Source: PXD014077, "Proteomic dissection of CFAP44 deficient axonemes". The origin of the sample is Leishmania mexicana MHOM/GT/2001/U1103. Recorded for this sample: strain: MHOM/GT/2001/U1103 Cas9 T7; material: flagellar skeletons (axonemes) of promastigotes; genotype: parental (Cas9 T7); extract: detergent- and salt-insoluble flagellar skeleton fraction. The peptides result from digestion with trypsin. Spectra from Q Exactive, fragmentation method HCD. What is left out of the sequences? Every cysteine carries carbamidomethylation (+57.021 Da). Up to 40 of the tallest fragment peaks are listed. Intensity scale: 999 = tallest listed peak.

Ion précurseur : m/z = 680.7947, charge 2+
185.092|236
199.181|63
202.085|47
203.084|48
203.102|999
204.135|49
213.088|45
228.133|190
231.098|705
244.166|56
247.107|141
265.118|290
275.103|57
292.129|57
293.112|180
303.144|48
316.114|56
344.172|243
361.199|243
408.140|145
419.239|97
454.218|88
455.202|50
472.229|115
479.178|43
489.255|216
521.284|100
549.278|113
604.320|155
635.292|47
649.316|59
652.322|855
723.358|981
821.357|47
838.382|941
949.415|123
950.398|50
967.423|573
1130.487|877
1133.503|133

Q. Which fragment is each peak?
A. 203.102 (a2) | 723.358 (y5) | 838.382 (y6) | 1130.487 (y8) | 652.322 (y4) | 231.098 (b2) | 967.423 (y7) | 265.118 (internal-EY-CO) | 361.199 (y2) | 344.172 (y2-NH3) | 489.255 (y3) | 293.112 (internal-EY) | 408.140 (internal-YED) | 949.415 (y7-H2O) | 472.229 (y3-NH3) | 275.103 (internal-EY-H2O) | 292.129 (internal-YQ) | 316.114 (internal-EDA) | 950.398 (y7-NH3) | 635.292 (y4-NH3) | 821.357 (y6-NH3) | 213.088 (b2-H2O) | 479.178 (internal-YEDA)

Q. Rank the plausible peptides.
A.
- TEYEDAYQWR 99%

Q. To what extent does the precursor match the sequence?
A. The deviation from the calculated m/z of 680.7938 is +1.3 ppm.